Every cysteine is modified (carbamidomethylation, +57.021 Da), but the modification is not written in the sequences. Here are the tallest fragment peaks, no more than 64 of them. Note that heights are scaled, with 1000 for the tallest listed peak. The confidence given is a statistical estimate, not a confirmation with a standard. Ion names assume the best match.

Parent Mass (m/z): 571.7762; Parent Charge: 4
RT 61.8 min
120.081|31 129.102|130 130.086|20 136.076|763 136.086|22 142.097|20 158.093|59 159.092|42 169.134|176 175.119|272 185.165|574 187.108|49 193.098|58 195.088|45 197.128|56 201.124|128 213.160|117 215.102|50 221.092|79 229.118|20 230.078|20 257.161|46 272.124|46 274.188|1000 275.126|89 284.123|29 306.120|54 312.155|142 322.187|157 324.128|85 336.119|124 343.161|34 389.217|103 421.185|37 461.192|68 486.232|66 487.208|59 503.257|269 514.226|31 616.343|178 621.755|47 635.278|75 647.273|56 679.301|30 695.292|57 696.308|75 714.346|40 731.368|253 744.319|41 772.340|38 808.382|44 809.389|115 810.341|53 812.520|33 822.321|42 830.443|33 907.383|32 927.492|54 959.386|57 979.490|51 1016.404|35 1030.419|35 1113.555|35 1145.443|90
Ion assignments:
y2	274.19
Imm-Y	136.08
a2	185.17
y1	175.12
y4	503.26
y6	731.37
y5	616.34
internal PV-CO	169.13
internal PVD	312.16
internal DL-CO	201.12
internal DGY	336.12
b2	213.16
y3	389.22
internal HH	275.13
internal HGE	324.13
internal GY	221.09
internal HHGE	461.19
y4-NH3	486.23
y1-NH3	158.09
internal YWH	487.21
internal GY-CO	193.10
internal PV	197.13
internal HGE-H2O	306.12
y8	927.49
internal VD	215.10
internal VD-CO	187.11
y2-NH3	257.16
internal VDG	272.12
internal HG	195.09
Imm-W	159.09
y6-NH3	714.35
internal HGEP	421.19
y10	1113.56
internal DLN	343.16
y7	830.44
b11++	679.30
internal GEP	284.12
internal DL	229.12
internal ND	230.08
Interpretation: LVDGYYWHHGEPVDLNDVR [0.99]
Modified residues: none
Matched intensity: 80%
Bond coverage: 10 of 18
Taxon: Treponema denticola
Order not fixed by the main ion series: L1-V2, D3-H9, G10-E11

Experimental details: The sample derives from Treponema denticola ATCC 35405. Label-free proteomics of Treponema denticola outer membrane vesicles and cellular fractions to localise outer membrane proteins and lipoproteins. Whole cell samples are compared with other fractions across replicates. Sample conditions: strain: ATCC 35405. For digestion, trypsin was used. Acquired on Q Exactive with HCD.